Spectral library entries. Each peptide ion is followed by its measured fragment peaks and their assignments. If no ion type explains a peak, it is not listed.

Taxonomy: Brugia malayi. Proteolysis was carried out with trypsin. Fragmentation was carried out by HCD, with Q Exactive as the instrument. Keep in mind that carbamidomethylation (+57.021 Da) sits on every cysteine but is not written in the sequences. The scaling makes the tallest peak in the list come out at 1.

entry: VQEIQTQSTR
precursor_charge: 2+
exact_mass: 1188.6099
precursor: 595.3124
mz_values: [101.07,102.06,112.09,158.09,175.12,189.09,200.14,211.11,212.10,215.14,225.12,228.13,230.11,240.10,242.15,243.13,258.11,259.14,276.17,340.15,346.17,351.68,353.18,357.18,360.69,363.20,371.19,452.25,453.23,470.26,473.24,474.23,491.26,536.77,545.78,574.29,586.30,586.80,592.30,702.35,703.33,720.36,815.44,833.44,944.48,962.49,1073.52,1090.54]
intensity_values: [0.18,0.02,0.06,0.10,0.21,0.03,0.03,0.38,0.17,0.11,0.05,0.81,0.13,0.10,0.05,0.02,0.17,0.05,0.07,0.02,0.02,0.02,0.05,0.34,0.01,0.14,0.05,0.01,0.01,0.06,0.02,0.05,0.14,0.16,0.04,0.01,0.08,0.02,0.33,0.05,0.08,0.59,0.02,0.51,0.10,1.00,0.11,0.01]
ann: ["Q immonium","E immonium","R-NH3 immonium","y1-NH3","y1","int(ST)","a2","b2-NH3","int(QT-H2O)","int(EI-CO)","int(EI-H2O)","b2","int(QT)","int(QE-H2O)","int(IQ)","int(EI)","int(QE)","y2-NH3","y2","b3-NH3","y3-NH3","y6-H2O 2+","int(QEI-H2O)","b3","y6 2+","y3","int(QEI)","b4-H2O","b4-NH3","b4","y4-H2O","y4-NH3","y4","y9-H2O 2+","y9 2+","y5-H2O","precursor-H2O 2+","precursor-NH3 2+","y5","y6-H2O","y6-NH3","y6","y7-H2O","y7","y8-H2O","y8","y9-NH3","y9"]
Reliability: high, 99%

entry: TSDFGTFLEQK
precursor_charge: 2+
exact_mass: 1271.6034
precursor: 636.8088
mz_values: [102.06,120.08,129.10,130.09,147.11,161.09,171.08,175.07,189.09,203.06,205.10,221.13,235.11,249.12,257.16,258.14,263.10,275.17,286.10,288.13,304.11,306.14,386.20,404.21,423.19,451.18,517.29,627.80,664.36,765.41,822.43,969.50,1084.53,1171.56]
intensity_values: [0.04,1.00,0.30,0.05,0.11,0.51,0.18,0.03,0.38,0.04,0.03,0.03,0.26,0.07,0.06,0.18,0.17,0.17,0.36,0.15,0.34,0.04,0.23,0.05,0.04,0.05,0.14,0.06,0.13,0.13,0.34,0.23,0.28,0.05]
ann: ["E immonium","F immonium","y1-H2O","y1-NH3","y1","a2","b2-H2O","int(SD-CO)","b2","int(SD)","int(FG)","int(TF-CO)","int(DF-CO)","int(TF)","y2-H2O","y2-NH3","int(DF)","y2","b3-H2O","int(FGT-H2O)","b3","int(FGT)","y3-H2O","y3","a4","b4","y4","precursor-H2O 2+","y5","y6","y7","y8","y9","y10"]
Reliability: high, 99%

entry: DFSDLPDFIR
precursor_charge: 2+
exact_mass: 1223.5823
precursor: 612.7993
mz_values: [112.09,120.08,157.11,158.09,175.12,183.15,185.06,185.09,201.12,203.07,211.14,213.09,229.12,233.16,235.11,245.09,261.16,263.10,271.18,288.20,316.15,324.18,326.17,332.12,350.13,360.15,380.72,418.24,435.27,447.15,465.16,473.24,533.27,550.25,550.30,560.23,578.24,630.32,647.35,760.43,875.46,944.48,962.49]
intensity_values: [0.02,0.77,0.01,0.03,0.21,0.01,0.01,0.06,0.04,0.04,0.01,0.23,0.02,0.09,1.00,0.02,0.03,0.20,0.03,0.04,0.01,0.01,0.01,0.04,0.05,0.12,0.01,0.02,0.24,0.04,0.06,0.02,0.02,0.02,0.05,0.01,0.03,0.04,0.54,0.18,0.10,0.01,0.23]
ann: ["R-NH3 immonium","F immonium","y1-H2O","y1-NH3","y1","int(LP-CO)","int(SD-H2O)","int(PD-CO)","int(DL-CO)","int(SD)","int(LP)","int(PD)","int(DL)","int(FI-CO)","a2","b2-H2O","int(FI)","b2","y2-NH3","y2","int(SDL)","y5 2+","int(DLP)","b3-H2O","b3","int(PDF)","y6 2+","y3-NH3","y3","b4-H2O","b4","y8-NH3 2+","y4-NH3","a5","y4","b5-H2O","b5","y5-NH3","y5","y6","y7","y8-H2O","y8"]
Reliability: high, 99%